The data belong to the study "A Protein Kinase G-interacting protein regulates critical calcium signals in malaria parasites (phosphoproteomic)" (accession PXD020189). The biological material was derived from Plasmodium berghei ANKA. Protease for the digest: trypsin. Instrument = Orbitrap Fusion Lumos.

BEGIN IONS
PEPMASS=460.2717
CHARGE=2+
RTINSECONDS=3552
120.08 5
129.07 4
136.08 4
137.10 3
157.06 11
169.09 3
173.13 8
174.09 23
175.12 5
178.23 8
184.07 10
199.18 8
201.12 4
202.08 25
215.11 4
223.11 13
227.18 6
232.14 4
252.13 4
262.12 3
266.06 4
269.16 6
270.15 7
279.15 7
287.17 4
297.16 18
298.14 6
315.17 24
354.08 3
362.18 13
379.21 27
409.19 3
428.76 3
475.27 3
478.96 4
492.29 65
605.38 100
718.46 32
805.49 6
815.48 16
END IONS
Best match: NSIILFGR - confident
PTMs: none
Molecular formula: C42H70N12O11
Theoretical neutral mass: 918.5287 Da
Precursor mass error: +0.2 ppm
Explained intensity: 79%
Bond coverage: 7 of 7
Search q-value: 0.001
Source protein: DNA polymerase (PBANKA_0613200, A0A509AH41)
Location: 355-362
Neutral mass: 918.529 Da
Order taken from the database: none
Peak labels: 605.38 -> y5 | 492.29 -> y4 | 718.46 -> y6 | 379.21 -> y3 | 202.08 -> b2 | 315.17 -> b3 | 174.09 -> a2 | 297.16 -> b3-H2O | 362.18 -> y3-NH3 | 184.07 -> b2-H2O | 199.18 -> internal II-CO | 173.13 -> internal SI-CO | 227.18 -> internal II | 298.14 -> b3-NH3 | 805.49 -> y7 | 175.12 -> y1 | 120.08 -> immonium F | 232.14 -> y2 | 215.11 -> y2-NH3 | 201.12 -> internal SI | 287.17 -> a3 | 475.27 -> y4-NH3